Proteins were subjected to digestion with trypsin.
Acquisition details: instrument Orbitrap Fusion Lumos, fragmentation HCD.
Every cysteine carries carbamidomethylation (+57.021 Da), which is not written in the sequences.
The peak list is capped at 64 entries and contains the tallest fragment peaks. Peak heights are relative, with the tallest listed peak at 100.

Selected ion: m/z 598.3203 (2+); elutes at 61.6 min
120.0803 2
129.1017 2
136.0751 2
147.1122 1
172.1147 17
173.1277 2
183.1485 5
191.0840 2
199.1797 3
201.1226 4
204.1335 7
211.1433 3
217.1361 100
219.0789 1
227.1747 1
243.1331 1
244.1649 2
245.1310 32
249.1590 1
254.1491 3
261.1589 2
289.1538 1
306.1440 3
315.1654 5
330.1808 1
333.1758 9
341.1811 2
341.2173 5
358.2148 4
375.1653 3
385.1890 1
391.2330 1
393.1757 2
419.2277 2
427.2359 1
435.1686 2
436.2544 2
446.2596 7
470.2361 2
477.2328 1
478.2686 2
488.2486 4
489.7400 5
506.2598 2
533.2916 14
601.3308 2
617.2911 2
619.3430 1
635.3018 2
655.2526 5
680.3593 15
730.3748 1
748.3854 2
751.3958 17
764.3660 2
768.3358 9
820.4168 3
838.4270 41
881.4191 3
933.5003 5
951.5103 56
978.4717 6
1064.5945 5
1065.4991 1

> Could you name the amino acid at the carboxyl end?
Lysine (K)

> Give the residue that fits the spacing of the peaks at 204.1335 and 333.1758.
Gap of 129.0423 observed, consistent with residue mass 129.0426 for glutamate (E).

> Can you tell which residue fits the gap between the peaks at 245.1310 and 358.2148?
The interval measures 113.0838 and matches leucine or isoleucine (L/I), residue mass 113.0841.

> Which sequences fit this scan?
1. MILSAFSLEGK, 0.99

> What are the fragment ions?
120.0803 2 immonium F
129.1017 2 y1-18
136.0751 2 ?
147.1122 1 y1
172.1147 17 ?
173.1277 2 LS-28 internal
183.1485 5 ?
191.0840 2 ?
199.1797 3 IL-28 internal
201.1226 4 LS internal
204.1335 7 y2
211.1433 3 ?
217.1361 100 a2
219.0789 1 ?
227.1747 1 IL internal
243.1331 1 LE internal
244.1649 2 ?
245.1310 32 b2
249.1590 1 ?
254.1491 3 ?
261.1589 2 ?
289.1538 1 ?
306.1440 3 SAF internal
315.1654 5 y3-18
330.1808 1 ?
333.1758 9 y3
341.1811 2 ?
341.2173 5 ?
358.2148 4 b3
375.1653 3 ?
385.1890 1 ?
391.2330 1 ?
393.1757 2 SAFS internal
419.2277 2 LSAF internal
427.2359 1 b4-18
435.1686 2 ?
436.2544 2 ?
446.2596 7 y4
470.2361 2 ?
477.2328 1 FSLE internal
478.2686 2 ?
488.2486 4 ?
489.7400 5 ?
506.2598 2 ?
533.2916 14 y5
601.3308 2 ?
617.2911 2 ?
619.3430 1 ?
635.3018 2 ?
655.2526 5 ?
680.3593 15 y6
730.3748 1 ?
748.3854 2 ?
751.3958 17 y7
764.3660 2 ?
768.3358 9 ?
820.4168 3 y8-18
838.4270 41 y8
881.4191 3 ?
933.5003 5 y9-18
951.5103 56 y9
978.4717 6 ?
1064.5945 5 y10
1065.4991 1 ?

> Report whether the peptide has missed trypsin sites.
No missed sites.

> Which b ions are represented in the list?
b2 and b3.

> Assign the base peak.
The ion observed at m/z 217.1361 is a2. It represents the first 2 residues (MI), charge 1+, minus CO.